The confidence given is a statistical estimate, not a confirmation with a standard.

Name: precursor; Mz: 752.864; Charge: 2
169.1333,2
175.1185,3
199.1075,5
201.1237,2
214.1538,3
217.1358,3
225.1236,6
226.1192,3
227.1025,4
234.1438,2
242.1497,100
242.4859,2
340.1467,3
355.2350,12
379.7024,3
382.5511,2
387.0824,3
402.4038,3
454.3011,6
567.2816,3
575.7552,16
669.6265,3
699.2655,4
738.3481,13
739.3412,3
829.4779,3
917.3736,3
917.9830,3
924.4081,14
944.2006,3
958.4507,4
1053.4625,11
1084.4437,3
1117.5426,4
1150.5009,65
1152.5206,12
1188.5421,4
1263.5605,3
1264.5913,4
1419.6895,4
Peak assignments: 234.1438 = y(2), 567.2816 = y(5), 738.3481 = y(7), 924.4081 = y(9), 1053.4625 = y(10), 1150.5009 = y(11), 575.7552 = y(11) 2+, 1263.5605 = y(12), 242.1497 = b(2), 355.2350 = b(3), 225.1236 = b(2)-NH3, 214.1538 = a(2), 199.1075 = internal-PE-CO, 227.1025 = internal-PE
Best candidate: IQIPEADGNDFASK
Match confidence: very high, 99%
Molecular formula: C65H101N17O24 | Calculated monoisotopic mass: 1503.7205 Da | Bond coverage: 7 of 13 | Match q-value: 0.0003 | Source protein: Putative phosphate regulon protein (Bd2761, Q6MJL4) | Location: 217-230 | Organism: Bdellovibrio bacteriovorus | Neutral mass: 1503.713 Da

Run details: Sample conditions: organism: Bdellovibrio bacteriovorus; material: cells; extract: whole cell extract; method: Q Exactive, HCD, 120 min gradient. Digestion protease: trypsin. The method of fragmentation was HCD.